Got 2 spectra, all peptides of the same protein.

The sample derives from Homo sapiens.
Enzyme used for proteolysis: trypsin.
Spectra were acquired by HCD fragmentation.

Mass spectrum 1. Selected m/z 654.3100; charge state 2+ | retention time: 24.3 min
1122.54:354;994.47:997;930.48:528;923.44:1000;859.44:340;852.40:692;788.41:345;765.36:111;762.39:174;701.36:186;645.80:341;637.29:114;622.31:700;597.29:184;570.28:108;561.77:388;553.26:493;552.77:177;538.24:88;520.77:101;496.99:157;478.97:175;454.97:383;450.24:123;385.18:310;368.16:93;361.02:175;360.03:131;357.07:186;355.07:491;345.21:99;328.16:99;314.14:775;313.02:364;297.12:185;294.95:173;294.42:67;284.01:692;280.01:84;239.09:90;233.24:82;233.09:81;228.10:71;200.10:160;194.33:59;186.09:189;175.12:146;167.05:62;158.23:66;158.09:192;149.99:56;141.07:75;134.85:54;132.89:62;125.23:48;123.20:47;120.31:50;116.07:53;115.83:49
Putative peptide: NAQAASWEM[Oxidation]KR 0.99
Annotated peaks: y1 = 175.12 | y3 = 450.24 | y5 = 765.36 | y6 = 852.40 | y7 = 923.44 | y8 = 994.47 | y9 = 1122.54 | y9²⁺ = 561.77 | y10²⁺ = 597.29 | b2 = 186.09 | b3 = 314.14 | b4 = 385.18 | y5-CH4SO = 701.36 | y7-CH4SO = 859.44 | y8-CH4SO = 930.48 | y9-H2O²⁺ = 552.77 | y9-NH3²⁺ = 553.26 | b3-NH3 = 297.12 | b4-NH3 = 368.16 | a2 = 158.09 | p-CH4SO²⁺ = 622.31 | p-NH3²⁺ = 645.80 | internal AQ = 200.10

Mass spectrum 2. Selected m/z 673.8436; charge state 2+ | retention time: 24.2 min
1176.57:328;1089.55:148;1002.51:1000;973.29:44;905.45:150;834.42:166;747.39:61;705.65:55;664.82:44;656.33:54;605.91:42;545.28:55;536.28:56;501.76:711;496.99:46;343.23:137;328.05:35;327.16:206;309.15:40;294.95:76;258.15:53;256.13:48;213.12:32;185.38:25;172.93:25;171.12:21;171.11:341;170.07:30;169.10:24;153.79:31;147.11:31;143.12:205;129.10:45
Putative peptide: VASSPASSQ[Deamidated]STPVK 0.99
Annotated peaks: y1 = 147.11 | y3 = 343.23 | y7 = 747.39 | y8 = 834.42 | y9 = 905.45 | y10 = 1002.51 | y10²⁺ = 501.76 | y11 = 1089.55 | y11²⁺ = 545.28 | y12 = 1176.57 | b2 = 171.11 | b3 = 258.15 | y1-H2O = 129.10 | y11-H2O²⁺ = 536.28 | b4-H2O = 327.16 | a2 = 143.12 | internal PA = 169.10 | internal SPA = 256.13

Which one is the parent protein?
MORC family CW-type zinc finger protein 1 (MORC1, Q86VD1).

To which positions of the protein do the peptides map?
NAQAASWEMKR (693-703), VASSPASSQSTPVK (802-815).

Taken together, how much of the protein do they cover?
They account for 25 of the protein's 984 residues (3%).